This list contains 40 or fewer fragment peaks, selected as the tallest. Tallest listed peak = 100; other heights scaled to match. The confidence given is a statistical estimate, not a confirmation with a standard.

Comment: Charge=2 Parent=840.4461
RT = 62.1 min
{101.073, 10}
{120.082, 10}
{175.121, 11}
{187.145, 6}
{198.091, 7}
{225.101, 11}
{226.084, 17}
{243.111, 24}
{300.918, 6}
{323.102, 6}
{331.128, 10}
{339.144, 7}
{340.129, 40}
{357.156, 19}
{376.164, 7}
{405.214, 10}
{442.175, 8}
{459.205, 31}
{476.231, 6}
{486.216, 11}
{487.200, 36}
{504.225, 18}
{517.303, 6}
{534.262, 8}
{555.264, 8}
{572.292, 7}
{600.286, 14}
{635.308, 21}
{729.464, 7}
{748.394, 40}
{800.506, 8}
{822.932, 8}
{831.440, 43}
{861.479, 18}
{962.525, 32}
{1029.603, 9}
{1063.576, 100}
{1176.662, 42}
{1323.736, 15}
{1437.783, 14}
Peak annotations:
y1 +R: 175.121
y3 +TE: 405.214
y4 +E: 534.262
y5 +T: 635.308
y6 +L: 748.394
y7 +I: 861.479
y8 +T: 962.525
y9 +T: 1063.576
y10 +I: 1176.662
y11 +F: 1323.736
y12 +N: 1437.783
b2 +QN: 243.111
b3 +N: 357.156
b4 +F: 504.225
b2-H2O: 225.101
b2-NH3: 226.084
b3-H2O: 339.144
b3-NH3: 340.129
b4-H2O: 486.216
b4-NH3: 487.200
b5-NH3: 600.286
a1: 101.073
a4: 476.231
p-H2O++: 831.440
int NNF: 376.164
imm. F: 120.082
Interpretation: QNNFITTILTETER (prob. 99%)
Mods: none; Molecular formula: C72H118N20O26; Calculated mass: 1678.8526 Da; Precursor mass error: +14.9 ppm; Bond coverage: 11 of 13; Order not fixed by the main ion series: Q1-N2, T12-E13

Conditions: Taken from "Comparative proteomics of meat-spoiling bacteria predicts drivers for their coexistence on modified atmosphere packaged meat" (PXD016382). The sample: material: bacterial cells; medium: meat simulation medium; time: exponential growth phase. Proteolysis was carried out with trypsin. Instrument and fragmentation method: Q Exactive HF-X, HCD.